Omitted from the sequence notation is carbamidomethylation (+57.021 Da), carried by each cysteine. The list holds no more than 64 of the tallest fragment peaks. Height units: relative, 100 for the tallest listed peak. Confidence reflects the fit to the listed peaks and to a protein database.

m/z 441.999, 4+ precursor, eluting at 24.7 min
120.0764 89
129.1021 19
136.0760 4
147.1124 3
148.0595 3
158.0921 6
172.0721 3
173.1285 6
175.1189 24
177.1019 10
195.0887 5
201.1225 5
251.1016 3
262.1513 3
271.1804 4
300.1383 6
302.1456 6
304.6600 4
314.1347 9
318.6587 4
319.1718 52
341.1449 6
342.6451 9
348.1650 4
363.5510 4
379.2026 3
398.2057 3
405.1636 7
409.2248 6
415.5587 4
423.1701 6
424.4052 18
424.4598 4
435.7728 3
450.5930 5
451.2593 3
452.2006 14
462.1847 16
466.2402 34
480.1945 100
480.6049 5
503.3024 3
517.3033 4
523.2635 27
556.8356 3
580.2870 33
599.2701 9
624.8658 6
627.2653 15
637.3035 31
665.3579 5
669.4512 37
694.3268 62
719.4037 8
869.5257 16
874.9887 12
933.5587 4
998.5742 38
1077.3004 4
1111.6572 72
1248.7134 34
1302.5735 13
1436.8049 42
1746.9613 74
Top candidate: QSLSTHLEAEKPLRR [99%]
PTMs: none
Molecular formula: C75H129N25O24
Calculated monoisotopic mass: 1763.9642 Da
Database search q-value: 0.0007
Species: Homo sapiens
Peak annotations:
| m/z | ion |
|---|---|
| 175.1189 | y1 |
| 271.1804 | y4++ |
| 669.4512 | y5 |
| 869.5257 | y7 |
| 998.5742 | y8 |
| 1111.6572 | y9 |
| 1248.7134 | y10 |
| 624.8658 | y10++ |
| 450.5930 | y11+++ |
| 1436.8049 | y12 |
| 517.3033 | y13+++ |
| 158.0921 | y1-NH3 |
| 398.2057 | b4-H2O |
| 637.3035 | b6-NH3 |
| 318.6587 | b6-H2O++ |
Probable second peptide in the scan: HGGGGGGFGGGGFGSR, 3+, precursor 440.87. Ions: b2 195.0887, y2 262.1513, y3 319.1718, b6 423.1701, y4 466.2402, b7 480.1945, y5 523.2635, y6 580.2870, b8 627.2653, y8 694.3268

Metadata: Species in the dataset: Homo sapiens and Mus musculus. Proteins were cut into peptides with trypsin. Instrument | Q Exactive.